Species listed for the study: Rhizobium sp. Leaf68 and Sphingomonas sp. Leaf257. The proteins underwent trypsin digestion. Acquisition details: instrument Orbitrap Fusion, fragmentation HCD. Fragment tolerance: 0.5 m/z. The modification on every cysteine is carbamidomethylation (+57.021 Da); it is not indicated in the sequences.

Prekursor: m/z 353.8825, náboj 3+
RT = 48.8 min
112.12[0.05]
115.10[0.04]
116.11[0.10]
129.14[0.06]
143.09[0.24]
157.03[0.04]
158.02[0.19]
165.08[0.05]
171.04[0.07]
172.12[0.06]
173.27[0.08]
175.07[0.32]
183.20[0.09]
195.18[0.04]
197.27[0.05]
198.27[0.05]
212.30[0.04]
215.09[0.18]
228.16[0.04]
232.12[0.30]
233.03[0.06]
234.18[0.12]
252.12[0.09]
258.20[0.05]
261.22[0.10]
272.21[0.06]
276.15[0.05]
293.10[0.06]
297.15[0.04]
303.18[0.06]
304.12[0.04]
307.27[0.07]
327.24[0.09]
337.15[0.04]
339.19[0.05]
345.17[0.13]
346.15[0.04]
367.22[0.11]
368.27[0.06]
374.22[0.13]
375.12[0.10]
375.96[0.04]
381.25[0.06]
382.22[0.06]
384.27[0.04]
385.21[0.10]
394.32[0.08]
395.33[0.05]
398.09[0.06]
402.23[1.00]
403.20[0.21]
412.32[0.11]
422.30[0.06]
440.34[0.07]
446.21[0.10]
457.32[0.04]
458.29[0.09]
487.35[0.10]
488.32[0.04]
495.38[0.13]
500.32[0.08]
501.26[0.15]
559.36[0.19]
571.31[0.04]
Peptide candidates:
1. M[Oxidation]KIGLVGLGR - very high, 99%
Molecular formula: C46H86N14O12S | Mass error: -1.3 ppm | Share of listed intensity explained: 45% | Precursor neutral mass: 1058.626 Da
Marked peaks:
112.12[0.05] (n/a)
115.10[0.04] (n/a)
116.11[0.10] (n/a)
129.14[0.06] (n/a)
143.09[0.24] (n/a)
157.03[0.04] (y1-H2O)
158.02[0.19] (y1-NH3)
165.08[0.05] (n/a)
171.04[0.07] (n/a)
172.12[0.06] (n/a)
173.27[0.08] (n/a)
175.07[0.32] (y1)
183.20[0.09] (n/a)
195.18[0.04] (n/a)
197.27[0.05] (n/a)
198.27[0.05] (n/a)
212.30[0.04] (n/a)
215.09[0.18] (y2-NH3)
228.16[0.04] (n/a)
232.12[0.30] (y2)
233.03[0.06] (n/a)
234.18[0.12] (n/a)
252.12[0.09] (n/a)
258.20[0.05] (n/a)
261.22[0.10] (n/a)
272.21[0.06] (n/a)
276.15[0.05] (b2)
293.10[0.06] (n/a)
297.15[0.04] (n/a)
303.18[0.06] (n/a)
304.12[0.04] (n/a)
307.27[0.07] (n/a)
327.24[0.09] (n/a)
337.15[0.04] (n/a)
339.19[0.05] (n/a)
345.17[0.13] (y3)
346.15[0.04] (n/a)
367.22[0.11] (n/a)
368.27[0.06] (n/a)
374.22[0.13] (n/a)
375.12[0.10] (n/a)
375.96[0.04] (n/a)
381.25[0.06] (n/a)
382.22[0.06] (n/a)
384.27[0.04] (n/a)
385.21[0.10] (y4-NH3)
394.32[0.08] (n/a)
395.33[0.05] (n/a)
398.09[0.06] (n/a)
402.23[1.00] (y4)
403.20[0.21] (y4 iso1)
412.32[0.11] (n/a)
422.30[0.06] (n/a)
440.34[0.07] (n/a)
446.21[0.10] (b4)
457.32[0.04] (n/a)
458.29[0.09] (n/a)
487.35[0.10] (n/a)
488.32[0.04] (n/a)
495.38[0.13] (n/a)
500.32[0.08] (n/a)
501.26[0.15] (y5)
559.36[0.19] (b5)
571.31[0.04] (n/a)